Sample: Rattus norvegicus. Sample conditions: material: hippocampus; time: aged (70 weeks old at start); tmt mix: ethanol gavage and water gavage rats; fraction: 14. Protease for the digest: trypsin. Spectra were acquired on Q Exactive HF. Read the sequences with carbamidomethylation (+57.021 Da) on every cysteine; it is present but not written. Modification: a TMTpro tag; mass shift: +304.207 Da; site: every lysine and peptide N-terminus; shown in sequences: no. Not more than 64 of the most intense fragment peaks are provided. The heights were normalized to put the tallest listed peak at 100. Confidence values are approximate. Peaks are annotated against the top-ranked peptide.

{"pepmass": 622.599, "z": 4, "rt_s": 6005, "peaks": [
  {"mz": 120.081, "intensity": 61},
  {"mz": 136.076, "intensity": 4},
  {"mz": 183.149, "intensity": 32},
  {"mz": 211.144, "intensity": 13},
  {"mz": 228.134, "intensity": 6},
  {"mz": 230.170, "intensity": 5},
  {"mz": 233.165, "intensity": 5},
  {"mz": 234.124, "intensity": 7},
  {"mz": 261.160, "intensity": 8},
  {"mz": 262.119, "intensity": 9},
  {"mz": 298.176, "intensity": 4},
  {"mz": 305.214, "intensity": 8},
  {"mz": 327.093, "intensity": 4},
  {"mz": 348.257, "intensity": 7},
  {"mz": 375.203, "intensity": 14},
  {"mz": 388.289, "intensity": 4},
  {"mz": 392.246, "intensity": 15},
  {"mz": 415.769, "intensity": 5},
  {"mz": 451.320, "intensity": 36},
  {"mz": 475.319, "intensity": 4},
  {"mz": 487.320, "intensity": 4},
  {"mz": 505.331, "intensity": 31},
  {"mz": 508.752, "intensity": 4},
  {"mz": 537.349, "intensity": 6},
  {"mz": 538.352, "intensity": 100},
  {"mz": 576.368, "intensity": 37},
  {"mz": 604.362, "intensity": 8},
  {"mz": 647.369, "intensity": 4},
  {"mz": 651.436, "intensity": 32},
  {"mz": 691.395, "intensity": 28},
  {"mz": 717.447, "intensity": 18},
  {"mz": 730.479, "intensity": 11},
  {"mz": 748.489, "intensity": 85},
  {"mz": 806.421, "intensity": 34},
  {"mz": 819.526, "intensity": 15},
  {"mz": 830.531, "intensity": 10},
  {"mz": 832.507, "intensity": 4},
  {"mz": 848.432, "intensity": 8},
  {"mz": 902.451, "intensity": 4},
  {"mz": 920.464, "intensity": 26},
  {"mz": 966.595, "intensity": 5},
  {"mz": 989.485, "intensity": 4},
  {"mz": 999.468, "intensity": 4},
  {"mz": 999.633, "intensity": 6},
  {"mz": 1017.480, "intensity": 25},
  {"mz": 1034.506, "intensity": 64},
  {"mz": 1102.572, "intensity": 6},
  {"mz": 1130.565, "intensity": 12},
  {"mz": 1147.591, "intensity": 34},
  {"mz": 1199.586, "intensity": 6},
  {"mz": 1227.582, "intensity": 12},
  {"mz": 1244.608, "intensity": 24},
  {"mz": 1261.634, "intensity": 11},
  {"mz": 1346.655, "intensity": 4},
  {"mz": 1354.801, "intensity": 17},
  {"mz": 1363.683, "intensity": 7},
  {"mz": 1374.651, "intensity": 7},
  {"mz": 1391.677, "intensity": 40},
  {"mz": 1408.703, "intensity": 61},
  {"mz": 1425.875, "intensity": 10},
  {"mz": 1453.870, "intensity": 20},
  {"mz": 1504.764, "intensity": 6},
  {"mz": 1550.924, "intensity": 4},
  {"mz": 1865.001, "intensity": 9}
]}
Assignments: y2 (538.352) | y4 (748.489) | b7 (1034.506) | b10 (1408.703) | imm F (120.081) | b10-NH3 (1391.677) | b3 (576.368) | y1 (451.320) | b5 (806.421) | b8 (1147.591) | int(PL-CO) (183.149) | y3 (651.436) | b2 (505.331) | b4 (691.395) | b6 (920.464) | b7-NH3 (1017.480) | b9-NH3 (1244.608) | y10 (1453.870) | b1 (392.246) | y5 (819.526) | int(LNF) (375.203) | int(PL) (211.144) | b8-NH3 (1130.565) | b9 (1261.634) | y4-H2O (730.479) | int(NF) (262.119) | intact tag (305.214) | int(FL) (261.160) | int(NF-CO) (234.124) | int(NL) (228.134) | b11-NH3 (1504.764) | y6 (966.595) | int(FL-CO) (233.165) | b2-H2O (487.320) | b6-H2O (902.451) | int(PLS) (298.176)
Rank 1: SLADDNNLNFLFAPLSK
Confidence: 0.99
Mods: only the fixed ones; Formula: C101[13C]14H181N23[15N]4O33; Explained intensity: 83%; Precursor neutral mass: 2486.367 Da; Order not fixed by the main ion series: none